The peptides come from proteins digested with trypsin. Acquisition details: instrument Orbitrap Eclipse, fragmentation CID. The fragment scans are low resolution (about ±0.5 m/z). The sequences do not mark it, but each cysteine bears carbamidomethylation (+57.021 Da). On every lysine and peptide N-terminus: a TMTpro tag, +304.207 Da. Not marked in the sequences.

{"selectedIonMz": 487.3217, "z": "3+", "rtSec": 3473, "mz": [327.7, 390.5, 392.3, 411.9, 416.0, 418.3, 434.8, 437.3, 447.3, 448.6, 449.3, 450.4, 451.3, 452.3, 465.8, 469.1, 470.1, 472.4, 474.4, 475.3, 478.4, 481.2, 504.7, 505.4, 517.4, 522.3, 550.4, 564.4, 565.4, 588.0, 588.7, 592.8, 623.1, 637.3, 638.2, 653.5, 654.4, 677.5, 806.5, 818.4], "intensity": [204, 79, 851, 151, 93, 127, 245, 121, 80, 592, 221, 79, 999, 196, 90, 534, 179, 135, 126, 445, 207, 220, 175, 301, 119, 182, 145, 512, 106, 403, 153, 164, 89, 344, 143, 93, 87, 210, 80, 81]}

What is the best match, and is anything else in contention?
1. IVHEILK: confident

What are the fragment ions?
[(327.7, "b3++"), (390.5, "a1+"), (392.3, "b4++"), (418.3, "b1+"), (448.6, "b5++"), (451.3, "y1+"), (452.3, "y1+ M+1"), (472.4, "y5++"), (505.4, "b6++"), (517.4, "b2+"), (522.3, "y6++"), (564.4, "y2+"), (565.4, "y2+ M+1"), (677.5, "y3+"), (806.5, "y4+")]

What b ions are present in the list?
b1, b2, b3, b4, b5 and b6.

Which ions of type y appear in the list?
y1, y2, y3, y4, y5 and y6.

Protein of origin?
Anoctamin-2 (ANO2, Q9NQ90), residues 281 to 287.

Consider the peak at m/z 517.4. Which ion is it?
The signal at m/z 517.4 is annotated b2+: the first 2 residues (IV), charge 1+.